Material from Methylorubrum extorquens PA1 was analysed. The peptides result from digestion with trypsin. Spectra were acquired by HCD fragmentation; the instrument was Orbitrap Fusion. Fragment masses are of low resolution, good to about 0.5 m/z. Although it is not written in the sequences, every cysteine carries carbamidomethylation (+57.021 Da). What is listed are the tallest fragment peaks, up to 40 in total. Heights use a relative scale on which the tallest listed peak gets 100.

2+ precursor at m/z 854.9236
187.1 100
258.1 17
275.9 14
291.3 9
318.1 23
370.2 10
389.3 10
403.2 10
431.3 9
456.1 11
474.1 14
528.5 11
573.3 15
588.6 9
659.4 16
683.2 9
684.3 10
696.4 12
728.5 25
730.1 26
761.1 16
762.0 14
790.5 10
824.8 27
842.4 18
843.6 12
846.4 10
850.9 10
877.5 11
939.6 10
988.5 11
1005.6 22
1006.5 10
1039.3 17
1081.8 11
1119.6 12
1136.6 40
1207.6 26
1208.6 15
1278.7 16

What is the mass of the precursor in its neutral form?
Neutral mass = 2 × (m/z − 1.00728) = 1707.833 Da.

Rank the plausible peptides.
1. GEMLAAMQSMGVKVEK 99%

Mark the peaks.
187.1 (b2) | 1136.6 (y10) | 1207.6 (y11) | 318.1 (b3) | 1005.6 (y9) | 258.1 (y2-H2O) | 1278.7 (y12) | 659.4 (y6) | 1208.6 (y11+i) | 573.3 (b6) | 696.4 (y13^2) | 1119.6 (y10-NH3) | 877.5 (y8) | 988.5 (y9-NH3) | 403.2 (a4) | 1006.5 (y9+i) | 790.5 (y7) | 431.3 (b4)

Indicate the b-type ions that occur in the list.
b2, b3, b4 and b6.

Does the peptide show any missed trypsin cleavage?
1 missed: after K13.